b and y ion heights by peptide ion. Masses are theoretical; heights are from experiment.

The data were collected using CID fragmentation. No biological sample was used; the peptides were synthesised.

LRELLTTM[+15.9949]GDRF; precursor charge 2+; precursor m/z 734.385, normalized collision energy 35
-----
270.192 | 13 b2
322.187 | 100 y2
399.235 | 49 b3
414.253 | 1 b7++
422.187 | 2 y7++
437.214 | 5 y3
494.236 | 13 y4
512.319 | 11 b4
516.281 | 2 b9++
535.271 | 3 y9++
573.795 | 3 b10++
625.403 | 38 b5
641.271 | 7 y5
651.845 | 94 b11++
677.843 | 6 y11++
726.451 | 13 b6
742.319 | 7 y6
827.499 | 14 b7
843.367 | 26 y7
956.451 | 17 y8
974.534 | 12 b8
1031.555 | 4 b9
1069.535 | 22 y9
1146.582 | 99 b10
1198.577 | 33 y10
1302.683 | 1 b11
-----

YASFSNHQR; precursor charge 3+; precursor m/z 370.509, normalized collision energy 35
-----
175.119 | 1 y1
220.622 | 1 y3++
235.108 | 18 b2
277.643 | 2 y4++
303.178 | 2 y2
321.159 | 3 y5++
322.140 | 2 b3
394.694 | 6 y6++
404.175 | 1 b7++
438.210 | 100 y7++
440.236 | 1 y3
468.204 | 1 b8++
469.208 | 1 b4
473.728 | 27 y8++
554.279 | 1 y4
556.240 | 1 b5
641.311 | 1 y5
670.283 | 1 b6
788.380 | 1 y6
-----

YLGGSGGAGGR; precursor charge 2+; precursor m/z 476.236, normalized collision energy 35
-----
175.119 | 2 y1
209.114 | 1 y5++
232.140 | 1 y2
237.625 | 1 y6++
277.155 | 26 b2
281.141 | 1 y7++
289.162 | 2 y3
309.651 | 1 y8++
334.176 | 4 b3
338.162 | 2 y9++
360.199 | 2 y4
391.198 | 3 b4
394.704 | 5 y10++
417.220 | 4 y5
478.230 | 1 b5
535.251 | 1 b6
561.274 | 7 y7
592.273 | 1 b7
618.295 | 8 y8
663.310 | 1 b8
675.317 | 100 y9
720.331 | 1 b9
777.353 | 3 b10
788.401 | 4 y10
-----

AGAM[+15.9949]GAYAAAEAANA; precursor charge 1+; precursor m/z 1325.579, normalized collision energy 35
-----
404.160 | 1 b5
475.197 | 1 b6
475.215 | 1 y5
546.252 | 1 y6
617.289 | 1 y7
638.260 | 4 b7
688.326 | 2 y8
709.297 | 8 b8
780.334 | 9 b9
851.372 | 4 b10
851.389 | 4 y9
922.427 | 1 y10
979.448 | 1 y11
980.414 | 29 b11
1051.451 | 29 b12
1122.488 | 2 b13
1126.483 | 1 y12
1197.521 | 1 y13
1236.531 | 100 b14
1254.542 | 1 y14
-----

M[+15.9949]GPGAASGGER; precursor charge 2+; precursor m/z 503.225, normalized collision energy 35
-----
175.119 | 10 y1
205.064 | 7 b2
253.122 | 1 y5++
302.117 | 8 b3
304.162 | 4 y2
324.159 | 1 y7++
352.670 | 1 y8++
359.138 | 9 b4
361.183 | 5 y3
401.196 | 100 y9++
418.204 | 18 y4
429.707 | 6 y10++
430.175 | 65 b5
501.213 | 1 b6
576.274 | 78 y6
588.245 | 15 b7
645.266 | 36 b8
647.311 | 53 y7
702.288 | 4 b9
704.332 | 11 y8
801.385 | 31 y9
831.330 | 5 b10
858.406 | 6 y10
-----

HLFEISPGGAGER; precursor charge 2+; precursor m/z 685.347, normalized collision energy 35
-----
251.150 | 32 b2
304.162 | 1 y2
322.162 | 1 y7++
361.183 | 1 y3
364.192 | 1 b6++
365.678 | 1 y8++
398.219 | 6 b3
422.220 | 1 y9++
432.220 | 1 y4
441.229 | 1 b8++
486.741 | 1 y10++
489.242 | 1 y5
505.259 | 1 b10++
527.261 | 17 b4
546.263 | 3 y6
616.817 | 1 y12++
640.345 | 27 b5
643.316 | 38 y7
727.377 | 17 b6
730.348 | 45 y8
824.430 | 1 b7
843.432 | 24 y9
881.452 | 1 b8
938.473 | 1 b9
972.474 | 28 y10
1009.510 | 1 b10
1066.532 | 1 b11
1119.543 | 100 y11
1195.574 | 2 b12
1232.627 | 8 y12
-----

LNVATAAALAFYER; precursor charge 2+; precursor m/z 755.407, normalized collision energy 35
-----
228.134 | 4 b2
304.162 | 7 y2
327.203 | 7 b3
398.240 | 6 b4
435.229 | 1 y7++
467.225 | 39 y3
499.287 | 6 b5
506.267 | 1 y9++
556.790 | 1 y10++
570.325 | 11 b6
592.309 | 1 y11++
614.293 | 100 y4
641.362 | 14 b7
685.330 | 96 y5
698.865 | 1 y13++
712.399 | 26 b8
798.414 | 55 y6
825.483 | 40 b9
869.452 | 59 y7
896.520 | 51 b10
940.489 | 59 y8
1011.526 | 29 y9
1043.588 | 24 b11
1112.573 | 30 y10
1183.611 | 22 y11
1206.652 | 9 b12
1282.679 | 7 y12
1335.694 | 5 b13
1396.722 | 1 y13
-----

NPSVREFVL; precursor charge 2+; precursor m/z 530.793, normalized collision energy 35
-----
212.103 | 7 b2
231.170 | 13 y2
299.135 | 2 b3
332.195 | 1 y5++
342.177 | 3 b6++
378.239 | 2 y3
381.729 | 2 y6++
398.203 | 3 b4
415.711 | 21 b7++
425.245 | 8 y7++
465.246 | 100 b8++
473.771 | 45 y8++
507.281 | 10 y4
554.305 | 4 b5
663.382 | 16 y5
683.347 | 2 b6
762.451 | 10 y6
830.416 | 23 b7
849.483 | 11 y7
929.484 | 14 b8
946.536 | 2 y8
-----

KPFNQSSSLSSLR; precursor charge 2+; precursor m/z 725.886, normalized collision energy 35
-----
226.155 | 6 b2
288.203 | 1 y2
373.223 | 5 b3
375.211 | 5 y7++
375.235 | 5 y3
395.198 | 1 b7++
418.727 | 1 y8++
438.714 | 1 b8++
462.267 | 13 y4
487.266 | 6 b4
495.256 | 1 b9++
538.772 | 1 b10++
539.778 | 2 y10++
575.351 | 6 y5
582.288 | 1 b11++
613.312 | 4 y11++
615.325 | 5 b5
638.830 | 1 b12++
661.839 | 100 y12++
662.383 | 100 y6
702.357 | 6 b6
749.415 | 22 y7
789.389 | 2 b7
836.447 | 45 y8
876.421 | 2 b8
964.506 | 25 y9
989.505 | 6 b9
1076.537 | 3 b10
1078.549 | 69 y10
1163.569 | 3 b11
1225.617 | 47 y11
1276.653 | 7 b12
1322.670 | 30 y12
-----